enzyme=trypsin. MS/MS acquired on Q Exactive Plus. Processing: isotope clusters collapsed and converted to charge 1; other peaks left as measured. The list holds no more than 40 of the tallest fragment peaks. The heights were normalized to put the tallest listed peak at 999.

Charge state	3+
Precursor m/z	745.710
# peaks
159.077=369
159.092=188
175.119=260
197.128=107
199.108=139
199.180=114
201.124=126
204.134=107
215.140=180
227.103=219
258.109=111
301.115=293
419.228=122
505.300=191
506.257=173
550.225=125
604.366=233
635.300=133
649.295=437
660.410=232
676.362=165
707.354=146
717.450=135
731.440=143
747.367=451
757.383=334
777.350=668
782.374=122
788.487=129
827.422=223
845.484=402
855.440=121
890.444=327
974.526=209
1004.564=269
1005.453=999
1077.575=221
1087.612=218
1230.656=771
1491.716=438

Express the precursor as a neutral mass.
2234.108 Da. Working: subtract the proton mass 1.00728 from the m/z, then multiply by 3.

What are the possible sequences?
#1 DRYDVQIDPESEAIVTIGSK | 99%

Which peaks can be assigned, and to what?
- 197.128: int(TI-H2O)
- 199.108: int(PE-CO)
- 201.124: int(VT)
- 215.140: int(TI)
- 227.103: int(PE)
- 505.300: y5
- 550.225: b4
- 604.366: y6
- 649.295: b5
- 717.450: y7
- 777.350: b6
- 788.487: y8
- 890.444: b7
- 1004.564: y10
- 1005.453: b8
- 1230.656: y12

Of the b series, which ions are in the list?
b4, b5, b6, b7 and b8.

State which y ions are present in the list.
y5, y6, y7, y8, y10 and y12.

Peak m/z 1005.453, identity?
m/z 1005.453 represents b8, namely the first 8 residues (DRYDVQID), charge 1+.

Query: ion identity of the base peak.
The ion observed at m/z 1005.453 is b8. It represents the first 8 residues (DRYDVQID), charge 1+.